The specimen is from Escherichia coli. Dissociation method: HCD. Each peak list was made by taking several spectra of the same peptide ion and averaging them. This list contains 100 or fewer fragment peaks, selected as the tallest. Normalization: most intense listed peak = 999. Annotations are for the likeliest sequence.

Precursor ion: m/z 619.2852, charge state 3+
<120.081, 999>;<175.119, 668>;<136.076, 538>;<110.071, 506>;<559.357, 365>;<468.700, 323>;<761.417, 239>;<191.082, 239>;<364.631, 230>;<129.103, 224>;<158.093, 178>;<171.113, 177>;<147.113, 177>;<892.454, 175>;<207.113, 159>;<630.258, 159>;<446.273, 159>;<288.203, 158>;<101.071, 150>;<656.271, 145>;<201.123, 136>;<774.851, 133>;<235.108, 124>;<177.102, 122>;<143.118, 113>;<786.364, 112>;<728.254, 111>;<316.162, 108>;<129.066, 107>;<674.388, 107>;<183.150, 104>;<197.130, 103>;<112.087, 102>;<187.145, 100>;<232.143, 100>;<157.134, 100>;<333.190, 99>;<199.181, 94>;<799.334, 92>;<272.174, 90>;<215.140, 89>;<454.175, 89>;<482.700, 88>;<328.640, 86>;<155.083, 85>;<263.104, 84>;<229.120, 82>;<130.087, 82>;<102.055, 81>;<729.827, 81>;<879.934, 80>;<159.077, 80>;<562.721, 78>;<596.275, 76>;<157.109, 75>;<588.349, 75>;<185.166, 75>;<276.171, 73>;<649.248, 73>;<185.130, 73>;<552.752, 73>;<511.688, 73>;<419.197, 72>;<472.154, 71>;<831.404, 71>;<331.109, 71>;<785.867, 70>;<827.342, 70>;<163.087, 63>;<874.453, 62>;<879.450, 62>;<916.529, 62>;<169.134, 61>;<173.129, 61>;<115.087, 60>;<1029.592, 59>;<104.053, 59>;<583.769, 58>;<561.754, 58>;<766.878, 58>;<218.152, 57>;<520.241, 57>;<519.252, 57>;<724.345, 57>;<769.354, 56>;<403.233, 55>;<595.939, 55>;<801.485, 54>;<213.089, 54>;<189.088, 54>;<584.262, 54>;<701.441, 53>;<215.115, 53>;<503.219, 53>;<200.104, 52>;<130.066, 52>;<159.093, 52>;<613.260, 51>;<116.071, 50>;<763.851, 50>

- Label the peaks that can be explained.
  175.119 is y1, 232.143 is y2, 333.190 is y3, 446.273 is y4, 559.357 is y5, 674.388 is y6, 761.417 is y7, 892.454 is y8, 129.066 is b2, 728.254 is b7, 827.342 is b8, 482.700 is b9^2, 649.248 is b12^2, 157.109 is y1-H2O, 158.093 is y1-NH3, 215.115 is y2-NH3, 316.162 is y3-NH3, 874.453 is y8-H2O, 724.345 is y13-H2O^2, 101.071 is a2, 799.334 is a8, 104.053 is Imm-M, 110.071 is Imm-H, 112.087 is Imm-R-NH3, 120.081 is Imm-F, 159.093 is y1-NH3 13C

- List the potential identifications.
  {"AGFDAIDVHMSDLLTGR with a potassium ion in place of a proton (+37.956 Da) (unlocalised)": "99%"}

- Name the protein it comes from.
  Phosphoribosylformylglycinamidine synthase (purL, P15254), residues 1063 to 1079.

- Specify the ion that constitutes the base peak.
  m/z: 120.081 | Ion: Imm-F | Description: the immonium ion of phenylalanine

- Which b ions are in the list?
  b2, b7, b8, b9 and b12.

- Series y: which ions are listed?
  y1, y2, y3, y4, y5, y6, y7 and y8.